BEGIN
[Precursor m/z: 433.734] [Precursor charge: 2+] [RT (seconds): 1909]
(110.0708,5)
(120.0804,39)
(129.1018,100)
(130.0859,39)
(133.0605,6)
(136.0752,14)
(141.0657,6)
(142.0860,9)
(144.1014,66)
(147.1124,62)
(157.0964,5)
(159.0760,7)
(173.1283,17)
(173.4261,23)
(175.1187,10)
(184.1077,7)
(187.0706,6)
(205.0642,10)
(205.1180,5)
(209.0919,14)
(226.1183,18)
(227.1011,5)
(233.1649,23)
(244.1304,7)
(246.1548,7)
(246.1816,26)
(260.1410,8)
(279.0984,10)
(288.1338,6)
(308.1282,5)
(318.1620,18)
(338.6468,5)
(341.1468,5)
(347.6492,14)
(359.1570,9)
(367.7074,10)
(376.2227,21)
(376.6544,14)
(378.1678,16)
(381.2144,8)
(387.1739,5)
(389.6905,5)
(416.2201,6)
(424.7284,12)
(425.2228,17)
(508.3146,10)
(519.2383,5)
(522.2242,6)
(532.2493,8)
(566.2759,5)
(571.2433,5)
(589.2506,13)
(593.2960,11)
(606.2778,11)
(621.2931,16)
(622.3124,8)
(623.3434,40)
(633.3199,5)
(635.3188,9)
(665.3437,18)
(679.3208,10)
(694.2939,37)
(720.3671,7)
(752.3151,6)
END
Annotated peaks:
147.1124 → y1
246.1816 → y2
508.3146 → y4
623.3434 → y5
376.2227 → y6^2
244.1304 → b2
359.1570 → b3
522.2242 → b4
621.2931 → b5
720.3671 → b6
129.1018 → y1-H2O
130.0859 → y1-NH3
367.7074 → y6-NH3^2
226.1183 → b2-H2O
227.1011 → b2-NH3
341.1468 → b3-H2O
593.2960 → a5
424.7284 → parent-H2O^2
425.2228 → parent-NH3^2
378.1678 → int DYV
136.0752 → imm. Y
Sequences that fit:
1. DKDYVVK: 99%
PTMs: none | Molecular formula: C39H63N9O13 | Monoisotopic mass: 865.4545 Da | Intensity explained: 47% | Cleavages seen: 6 of 6 | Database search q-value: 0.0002 | Precursor neutral mass: 865.453 Da | Order taken from the database: none

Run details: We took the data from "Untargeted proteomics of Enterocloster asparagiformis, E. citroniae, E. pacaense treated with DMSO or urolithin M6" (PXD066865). Experimental condition: material: cell lysate; treatment: vehicle (DMSO); time: 4 h. The proteins had been digested by trypsin. Instrument used: Orbitrap Fusion.